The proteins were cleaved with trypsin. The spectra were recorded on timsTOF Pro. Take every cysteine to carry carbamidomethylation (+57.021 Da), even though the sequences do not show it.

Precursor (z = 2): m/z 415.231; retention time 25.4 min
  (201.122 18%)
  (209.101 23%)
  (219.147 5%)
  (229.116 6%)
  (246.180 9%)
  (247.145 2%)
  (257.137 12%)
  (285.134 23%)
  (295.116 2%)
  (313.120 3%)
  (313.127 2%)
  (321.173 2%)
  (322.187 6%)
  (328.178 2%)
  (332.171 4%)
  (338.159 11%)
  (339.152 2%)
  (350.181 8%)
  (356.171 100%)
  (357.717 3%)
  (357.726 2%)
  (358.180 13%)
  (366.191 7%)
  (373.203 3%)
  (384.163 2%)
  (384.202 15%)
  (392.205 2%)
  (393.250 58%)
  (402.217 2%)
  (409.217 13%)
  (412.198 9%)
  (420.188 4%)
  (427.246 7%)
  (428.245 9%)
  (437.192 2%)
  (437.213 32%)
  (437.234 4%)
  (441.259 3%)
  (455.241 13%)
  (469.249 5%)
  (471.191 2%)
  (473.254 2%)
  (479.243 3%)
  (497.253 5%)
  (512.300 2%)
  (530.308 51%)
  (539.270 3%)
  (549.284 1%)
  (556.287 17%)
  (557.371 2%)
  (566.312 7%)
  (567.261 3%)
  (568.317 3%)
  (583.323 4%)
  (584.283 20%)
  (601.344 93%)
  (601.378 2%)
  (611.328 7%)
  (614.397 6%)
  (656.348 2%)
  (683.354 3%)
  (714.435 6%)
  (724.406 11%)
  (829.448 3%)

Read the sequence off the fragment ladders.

Since the precursor at m/z 415.231 has charge 2+, its neutral mass is 828.447 Da.

y ladder, read from the C-terminal end, beginning with water plus a proton (19.018):
y2 246.180: +227.162 = a gap that may be K + V (this step gives no order)
y3 393.250: +147.070 = F
y4 530.308: +137.058 = H
y5 601.344: +71.036 = A
y6 714.435: +113.091 = L/I
End of the y ladder to MH+: 115.02 = D

b ions in order from the N-terminus, measured from a proton (1.007):
b2 229.116: +228.109 = a gap that may be D + L/I, or E + V, or M + P (this step gives no order)
b4 437.213: +208.097 = a gap that may be A + H (this step gives no order)
b5 584.283: +147.070 = F
b6 683.354: +99.071 = V
Final b -> MH+ less water: 128.09 = K

DIAHFVK matches; calculated mass 828.449 Da. The masses do not tell L from I, so that choice is not read from the ladders.

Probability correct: 0.99
Peak identities: y2 (246.18), y3 (393.25), y4 (530.31), y5 (601.34), y6 (714.44), y6++ (357.72), b2 (229.12), b4 (437.21), b5 (584.28), b6 (683.35), y4-H2O (512.30), a2 (201.12), a4 (409.22), a5 (556.29), int(AH) (209.10), int(FV-CO) (219.15), int(FV) (247.15), int(HF) (285.13), int(IAH) (322.19), int(AHF) (356.17), int(HFV) (384.20), int(AHFV) (455.24)